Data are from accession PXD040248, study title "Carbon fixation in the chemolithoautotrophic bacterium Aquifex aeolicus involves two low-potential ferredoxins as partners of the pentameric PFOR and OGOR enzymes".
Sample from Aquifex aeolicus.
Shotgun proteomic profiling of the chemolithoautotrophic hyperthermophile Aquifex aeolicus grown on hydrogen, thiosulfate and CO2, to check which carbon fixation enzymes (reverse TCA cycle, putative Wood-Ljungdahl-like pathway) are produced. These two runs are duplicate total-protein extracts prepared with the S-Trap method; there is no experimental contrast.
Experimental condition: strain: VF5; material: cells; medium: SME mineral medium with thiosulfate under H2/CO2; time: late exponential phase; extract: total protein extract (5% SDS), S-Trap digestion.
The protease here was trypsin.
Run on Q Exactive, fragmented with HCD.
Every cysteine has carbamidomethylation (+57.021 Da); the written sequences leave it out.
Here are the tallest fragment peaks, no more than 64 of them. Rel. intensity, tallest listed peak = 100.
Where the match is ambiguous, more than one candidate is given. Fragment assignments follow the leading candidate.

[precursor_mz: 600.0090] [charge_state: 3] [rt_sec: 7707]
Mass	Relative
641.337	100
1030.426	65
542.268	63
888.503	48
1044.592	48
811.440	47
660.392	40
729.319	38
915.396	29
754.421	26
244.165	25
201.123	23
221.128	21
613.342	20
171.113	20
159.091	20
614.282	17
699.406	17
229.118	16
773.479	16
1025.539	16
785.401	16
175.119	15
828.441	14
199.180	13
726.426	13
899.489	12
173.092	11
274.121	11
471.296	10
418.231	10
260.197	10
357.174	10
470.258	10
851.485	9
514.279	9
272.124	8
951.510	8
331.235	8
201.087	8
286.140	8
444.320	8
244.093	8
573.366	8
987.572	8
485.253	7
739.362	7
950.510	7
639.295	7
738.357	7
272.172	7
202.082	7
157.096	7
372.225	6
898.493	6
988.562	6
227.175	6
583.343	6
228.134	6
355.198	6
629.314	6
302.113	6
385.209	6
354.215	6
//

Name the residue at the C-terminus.
K (lysine).

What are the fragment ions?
{"157.10": "GV internal", "171.11": "IG internal", "201.12": "IS internal", "229.12": "EV internal", "260.20": "y2", "272.12": "GVD internal", "286.14": "GEV internal", "331.24": "y3", "357.17": "AGEV internal", "385.21": "IGVD internal", "444.32": "y4", "542.27": "b6", "573.37": "y5", "613.34": "a7", "641.34": "b7", "660.39": "y6", "726.43": "a8", "754.42": "b8", "773.48": "y7", "811.44": "b9", "888.50": "y8", "987.57": "y9", "1025.54": "b11", "1044.59": "y10"}

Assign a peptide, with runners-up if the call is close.
#1 RAGAGEVIGVDISELALK (confidence 0.99)
Probably mixed in: IINELSDIAEVEVQPK (3+, m/z 599.66): b2 227.18, y2 244.17, y3 372.23, b4 470.26, y4 471.30, b5 583.34, y6 699.41, b7 785.40, y7 828.44, b8 898.49, y8 899.49